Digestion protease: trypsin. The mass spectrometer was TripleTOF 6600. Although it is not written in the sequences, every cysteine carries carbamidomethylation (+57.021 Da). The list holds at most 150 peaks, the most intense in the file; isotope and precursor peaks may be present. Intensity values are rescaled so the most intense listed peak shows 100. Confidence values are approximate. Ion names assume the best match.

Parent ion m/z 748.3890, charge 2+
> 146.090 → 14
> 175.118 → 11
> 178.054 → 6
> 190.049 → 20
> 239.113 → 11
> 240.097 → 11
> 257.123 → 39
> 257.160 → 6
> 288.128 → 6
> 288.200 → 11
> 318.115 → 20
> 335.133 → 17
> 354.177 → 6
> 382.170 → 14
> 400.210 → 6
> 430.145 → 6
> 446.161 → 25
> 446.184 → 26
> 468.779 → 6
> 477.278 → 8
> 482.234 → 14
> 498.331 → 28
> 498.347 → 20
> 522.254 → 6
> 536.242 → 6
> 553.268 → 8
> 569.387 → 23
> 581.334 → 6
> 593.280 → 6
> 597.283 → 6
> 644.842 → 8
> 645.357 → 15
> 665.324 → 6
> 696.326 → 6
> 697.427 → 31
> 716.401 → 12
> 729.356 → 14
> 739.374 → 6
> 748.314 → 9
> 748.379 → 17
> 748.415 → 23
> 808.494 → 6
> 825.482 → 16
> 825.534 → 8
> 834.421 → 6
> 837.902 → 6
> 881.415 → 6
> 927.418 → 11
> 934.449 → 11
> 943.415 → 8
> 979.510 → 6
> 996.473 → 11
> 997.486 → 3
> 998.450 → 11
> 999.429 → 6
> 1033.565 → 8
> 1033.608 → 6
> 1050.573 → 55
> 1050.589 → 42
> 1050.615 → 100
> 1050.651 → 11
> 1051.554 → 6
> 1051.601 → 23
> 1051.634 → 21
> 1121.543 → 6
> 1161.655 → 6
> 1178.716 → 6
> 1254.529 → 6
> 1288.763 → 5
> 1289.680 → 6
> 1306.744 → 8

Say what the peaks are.
175.118 → y1
190.049 → b1
257.123 → internal QQ
288.200 → y2
318.115 → b2
354.177 → internal QQP
382.170 → b3-CH4SO
446.161 → b3
468.779 → y8-NH3^2
477.278 → y8^2
482.234 → internal QQPQ
498.347 → y4
553.268 → internal PQQQA
569.387 → y5
581.334 → y10-NH3^2
645.357 → y11-NH3^2
697.427 → y6
739.374 → prec-H2O^2
748.379 → prec^2
808.494 → y7-NH3
825.482 → y7
927.418 → b7
934.449 → b8-CH4SO
998.450 → b8
1033.565 → y9-NH3
1050.615 → y9
1051.601 → y9 M+1
1161.655 → y10-NH3
1289.680 → y11-NH3
1306.744 → y11

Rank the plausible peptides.
[Acetyl]-M[Oxidation]QQPQQQAPILR - 99%